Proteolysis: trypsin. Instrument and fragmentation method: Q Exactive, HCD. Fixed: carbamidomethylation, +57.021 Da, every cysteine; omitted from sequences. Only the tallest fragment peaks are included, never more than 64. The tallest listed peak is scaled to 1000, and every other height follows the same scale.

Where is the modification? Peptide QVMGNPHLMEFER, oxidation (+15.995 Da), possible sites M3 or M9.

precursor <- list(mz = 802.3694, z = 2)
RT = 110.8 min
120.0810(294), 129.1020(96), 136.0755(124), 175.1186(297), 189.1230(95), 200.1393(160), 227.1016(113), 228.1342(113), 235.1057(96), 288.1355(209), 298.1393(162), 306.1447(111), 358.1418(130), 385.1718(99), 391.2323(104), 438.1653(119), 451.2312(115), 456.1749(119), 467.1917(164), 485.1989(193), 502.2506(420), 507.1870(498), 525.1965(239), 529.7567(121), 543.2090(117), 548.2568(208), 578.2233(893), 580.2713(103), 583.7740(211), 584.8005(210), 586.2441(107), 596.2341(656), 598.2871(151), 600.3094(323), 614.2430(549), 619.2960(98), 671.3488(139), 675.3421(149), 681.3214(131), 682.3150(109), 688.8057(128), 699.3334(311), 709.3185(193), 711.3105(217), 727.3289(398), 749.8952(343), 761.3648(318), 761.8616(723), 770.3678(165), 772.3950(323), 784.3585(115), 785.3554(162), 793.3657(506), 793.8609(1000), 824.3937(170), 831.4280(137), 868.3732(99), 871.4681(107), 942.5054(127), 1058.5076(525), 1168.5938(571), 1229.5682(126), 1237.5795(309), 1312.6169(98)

Ion(s) y5 at 711.3105, y6 at 824.3937 and y8 at 1058.5076: match for M3, no match for M9. The answer is M3, corresponding to QVM[Oxidation]GNPHLMEFER.

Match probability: 99%
Labelled peaks: immonium F 120.0810, y1 175.1186, a2 200.1393, b2 228.1342, b3-NH3 358.1418, y3 451.2312, y8++ 529.7567, y4 580.2713, y11++ 688.8057, y5 711.3105, precursor-CH4SO++ 770.3678, precursor-H2O++ 793.3657, precursor-NH3++ 793.8609, y6 824.3937, y8 1058.5076, y10 1229.5682